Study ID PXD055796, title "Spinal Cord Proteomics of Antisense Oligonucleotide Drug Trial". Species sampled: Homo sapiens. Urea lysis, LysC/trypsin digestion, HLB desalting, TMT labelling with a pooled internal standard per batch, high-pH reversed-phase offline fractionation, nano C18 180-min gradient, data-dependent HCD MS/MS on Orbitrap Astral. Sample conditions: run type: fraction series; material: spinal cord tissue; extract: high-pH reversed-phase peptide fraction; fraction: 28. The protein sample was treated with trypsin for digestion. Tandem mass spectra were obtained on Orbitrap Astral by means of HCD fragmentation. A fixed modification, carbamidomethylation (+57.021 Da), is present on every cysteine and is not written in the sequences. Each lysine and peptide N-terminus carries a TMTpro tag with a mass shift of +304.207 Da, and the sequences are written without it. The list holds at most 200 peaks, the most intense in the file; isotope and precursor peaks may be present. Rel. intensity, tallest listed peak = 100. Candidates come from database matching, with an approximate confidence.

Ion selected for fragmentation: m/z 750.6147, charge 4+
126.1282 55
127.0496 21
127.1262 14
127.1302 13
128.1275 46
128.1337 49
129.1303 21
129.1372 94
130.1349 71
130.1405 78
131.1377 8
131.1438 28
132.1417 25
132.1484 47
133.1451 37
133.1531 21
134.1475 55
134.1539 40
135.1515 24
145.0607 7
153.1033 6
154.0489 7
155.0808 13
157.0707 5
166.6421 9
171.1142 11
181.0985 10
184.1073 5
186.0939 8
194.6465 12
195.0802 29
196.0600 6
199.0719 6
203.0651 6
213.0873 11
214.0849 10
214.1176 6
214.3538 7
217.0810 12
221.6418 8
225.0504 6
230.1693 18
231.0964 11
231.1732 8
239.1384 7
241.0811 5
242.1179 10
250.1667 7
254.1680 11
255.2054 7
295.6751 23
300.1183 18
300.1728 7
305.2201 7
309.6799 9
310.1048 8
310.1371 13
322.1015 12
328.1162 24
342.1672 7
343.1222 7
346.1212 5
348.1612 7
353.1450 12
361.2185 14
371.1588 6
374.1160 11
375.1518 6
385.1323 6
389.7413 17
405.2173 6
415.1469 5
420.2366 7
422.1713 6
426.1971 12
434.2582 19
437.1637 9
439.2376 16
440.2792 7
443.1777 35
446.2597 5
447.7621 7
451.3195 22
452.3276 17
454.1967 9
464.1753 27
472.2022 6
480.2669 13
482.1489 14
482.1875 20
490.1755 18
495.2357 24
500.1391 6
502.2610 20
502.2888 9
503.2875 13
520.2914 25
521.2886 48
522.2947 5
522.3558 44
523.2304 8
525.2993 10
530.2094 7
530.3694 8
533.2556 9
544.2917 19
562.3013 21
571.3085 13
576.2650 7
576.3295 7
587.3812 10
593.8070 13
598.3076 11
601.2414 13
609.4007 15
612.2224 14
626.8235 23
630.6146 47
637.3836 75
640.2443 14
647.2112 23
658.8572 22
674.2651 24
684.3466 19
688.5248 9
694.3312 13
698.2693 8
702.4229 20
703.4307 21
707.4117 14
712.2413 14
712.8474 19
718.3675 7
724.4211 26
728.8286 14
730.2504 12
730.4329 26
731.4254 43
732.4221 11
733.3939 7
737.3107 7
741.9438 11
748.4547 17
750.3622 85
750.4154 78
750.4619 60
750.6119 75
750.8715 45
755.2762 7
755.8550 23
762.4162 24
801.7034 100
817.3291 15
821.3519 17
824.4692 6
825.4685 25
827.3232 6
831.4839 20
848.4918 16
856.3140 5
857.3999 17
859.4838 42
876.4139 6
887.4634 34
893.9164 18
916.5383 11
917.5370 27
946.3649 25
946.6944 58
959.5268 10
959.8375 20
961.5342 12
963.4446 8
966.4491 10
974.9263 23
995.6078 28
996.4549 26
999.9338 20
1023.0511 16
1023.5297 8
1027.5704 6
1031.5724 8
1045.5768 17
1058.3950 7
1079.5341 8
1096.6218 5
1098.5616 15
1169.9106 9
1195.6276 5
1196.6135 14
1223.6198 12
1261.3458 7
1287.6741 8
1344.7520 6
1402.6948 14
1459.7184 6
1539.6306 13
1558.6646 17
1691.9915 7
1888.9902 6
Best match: ESPLQTPTEDGSEEPGSETSDAK (prob. 99%)
Modifications: only the fixed ones
Elemental formula: C112[13C]14H201N27[15N]4O52
Calculated monoisotopic mass: 2998.4388 Da
Precursor error: -3.0 ppm
Share of listed intensity explained: 35%
Bond coverage: 14 of 22
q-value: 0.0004
Protein's organism: Homo sapiens
Order taken from the database: P3-L4, T6-E9, S12-E14, G16-E18
Annotated peaks: tag reporter = 129.1372; tag reporter = 130.1405; prec 4+ = 750.6119; y3 = 637.3836; tag reporter = 130.1349; tag reporter = 126.1282; tag reporter = 134.1475; tag reporter = 128.1337; b2 = 521.2886; tag reporter = 132.1484; tag reporter = 128.1275; y2 = 522.3558; b4 = 731.4254; b5 = 859.4838; tag reporter = 134.1539; tag reporter = 133.1451; tag reporter = 131.1438; y4 = 724.4211; tag reporter = 132.1417; y5 = 825.4685; tag reporter = 135.1515; y1 = 451.3195; tag reporter = 129.1303; a4 = 703.4307; tag reporter = 133.1531; a5 = 831.4839; b1 = 434.2582; y8 = 1098.5616; b10 = 1402.6948; tag reporter = 127.1262; tag reporter = 127.1302; b4 13C = 732.4221; y9 2+ = 598.3076; tag reporter = 131.1377; y7-H2O = 1023.5297; b9 = 1287.6741; b11 = 1459.7184; b2 13C = 522.2947; y9 = 1195.6276